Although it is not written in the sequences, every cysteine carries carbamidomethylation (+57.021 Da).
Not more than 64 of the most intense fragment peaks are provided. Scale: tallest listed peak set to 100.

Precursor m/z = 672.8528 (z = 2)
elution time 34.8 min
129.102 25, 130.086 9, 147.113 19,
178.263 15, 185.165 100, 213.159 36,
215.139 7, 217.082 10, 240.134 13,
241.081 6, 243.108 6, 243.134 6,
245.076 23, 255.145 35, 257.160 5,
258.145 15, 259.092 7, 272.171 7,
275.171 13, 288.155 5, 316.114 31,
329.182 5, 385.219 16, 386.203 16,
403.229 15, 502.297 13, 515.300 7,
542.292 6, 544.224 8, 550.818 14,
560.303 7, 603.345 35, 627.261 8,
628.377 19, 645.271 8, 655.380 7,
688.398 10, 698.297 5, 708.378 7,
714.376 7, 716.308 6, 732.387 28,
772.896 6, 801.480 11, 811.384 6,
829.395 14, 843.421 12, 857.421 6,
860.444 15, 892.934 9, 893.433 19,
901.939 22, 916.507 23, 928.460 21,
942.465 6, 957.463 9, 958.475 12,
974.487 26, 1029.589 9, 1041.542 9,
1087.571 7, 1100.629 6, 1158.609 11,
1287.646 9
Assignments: 316.114: b3 | 129.102: y1-H2O | 245.076: b2 | 916.507: y8 | 147.113: y1 | 550.818: y10++ | 801.480: y7 | 688.398: y6 | 217.082: a2 | 1029.589: y9 | 130.086: y1-NH3 | 544.224: b5 | 560.303: y5 | 515.300: y9++ | 542.292: y5-H2O | 1100.629: y10
Proposed peptide: DEALDIKNEAVK
Reliability: firm, 99%
Modifications: none | Precursor mass error: -1.6 ppm | Intensity explained: 24% | Cleavages seen: 7 of 11 | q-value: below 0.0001 | Protein match: Microtubule associated protein 1A (MAP1A, A0A096NSP2)
Apparently also in the isolation window: VLEEEKEAINQETVQQK (3+, m/z 672.35): 213.159: b2 | 275.171: y2 | 403.229: y3 | 502.297: y4 | 603.345: y5 | 732.387: y6 | 857.421: b7 | 860.444: y7 | 928.460: b8 | 974.487: y8 | 1041.542: b9 | 1087.571: y9 | 1158.609: y10 | 1287.646: y11

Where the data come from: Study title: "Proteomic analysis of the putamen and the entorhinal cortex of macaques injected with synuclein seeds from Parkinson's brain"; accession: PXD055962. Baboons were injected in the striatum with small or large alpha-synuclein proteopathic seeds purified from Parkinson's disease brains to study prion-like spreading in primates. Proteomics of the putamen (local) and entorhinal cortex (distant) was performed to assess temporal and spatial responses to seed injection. Putamen and entorhinal cortex patches lysed in RIPA; 5 µg protein short SDS-PAGE, in-gel trypsin digestion, peptide extraction; label-free LC-MS/MS on Orbitrap Fusion Lumos. Recorded for this sample: organism: Papio (baboon). The enzyme used for digestion was trypsin. Instrument = Orbitrap Fusion Lumos; fragmentation = HCD.